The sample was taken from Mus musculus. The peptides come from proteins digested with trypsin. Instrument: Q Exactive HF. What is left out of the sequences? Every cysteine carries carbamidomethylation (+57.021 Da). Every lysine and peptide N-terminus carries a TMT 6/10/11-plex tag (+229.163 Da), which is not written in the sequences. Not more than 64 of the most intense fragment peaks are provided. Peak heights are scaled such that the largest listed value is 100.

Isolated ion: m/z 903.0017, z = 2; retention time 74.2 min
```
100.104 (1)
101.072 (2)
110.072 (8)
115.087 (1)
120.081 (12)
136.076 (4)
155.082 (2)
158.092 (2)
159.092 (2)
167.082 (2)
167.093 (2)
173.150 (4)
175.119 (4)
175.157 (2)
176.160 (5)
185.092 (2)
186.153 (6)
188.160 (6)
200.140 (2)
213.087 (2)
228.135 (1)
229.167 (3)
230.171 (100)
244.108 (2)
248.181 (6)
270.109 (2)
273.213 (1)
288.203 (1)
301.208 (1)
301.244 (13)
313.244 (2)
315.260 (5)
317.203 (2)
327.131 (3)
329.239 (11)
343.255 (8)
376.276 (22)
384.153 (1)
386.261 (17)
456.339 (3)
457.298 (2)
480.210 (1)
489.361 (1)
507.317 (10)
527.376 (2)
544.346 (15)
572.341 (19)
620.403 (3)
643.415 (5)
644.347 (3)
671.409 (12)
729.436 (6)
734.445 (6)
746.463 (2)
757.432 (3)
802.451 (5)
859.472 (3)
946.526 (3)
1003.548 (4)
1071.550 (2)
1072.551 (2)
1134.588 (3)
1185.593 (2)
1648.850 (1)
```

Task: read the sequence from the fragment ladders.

Precursor (2+) at m/z 903.0017: neutral mass 1803.989 Da.

Starting from water plus a proton (19.018), the y series reads from the C-terminus:
y1 376.276: +357.258 = K(+229.16)
y2 507.317: +131.041 = M
y3 620.403: +113.086 = L/I
y4 734.445: +114.042 = N
y6 946.526: +212.081 = a mass that would fit D + P
y7 1003.548: +57.022 = G
y8 1134.588: +131.040 = M
Taking the last y ion from MH+ leaves 670.41 = a gap that this step does not resolve

b ions in order from the N-terminus, measured from a proton (1.007):
b1 329.239: +328.232 = V with the terminal +229.16
b2 386.261: +57.022 = G
b3 572.341: +186.080 = W
b4 671.409: +99.068 = V
b5 802.451: +131.042 = M
b6 859.472: +57.021 = G
b8 1071.550: +212.078 = a mass that would fit D + P
b9 1185.593: +114.043 = N
Spacing between the final b ion and MH+ minus water: 601.39 = a gap that this step does not resolve

Result: VGWVMG[gap 212.078]NLMK, incomplete where a mass is shown. Leu and Ile weigh the same, so both are written L.

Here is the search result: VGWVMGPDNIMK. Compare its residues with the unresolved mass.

212.078 = PD (calculated 212.080)
The peptide's calculated mass is 1803.978 Da.

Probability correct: 0.99
Peak labels:
159.092	imm(W)
230.171	whole tag
270.109	internal-GPD
301.244	a1+
327.131	internal-PDN
329.239	b1+
376.276	y1+
384.153	internal-GPDN
386.261	b2+
507.317	y2+
544.346	a3+
572.341	b3+
620.403	y3+
643.415	a4+
671.409	b4+
734.445	y4+
802.451	b5+
859.472	b6+
946.526	y6+
1003.548	y7+
1071.550	b8+
1072.551	b8+ 13C
1134.588	y8+
1185.593	b9+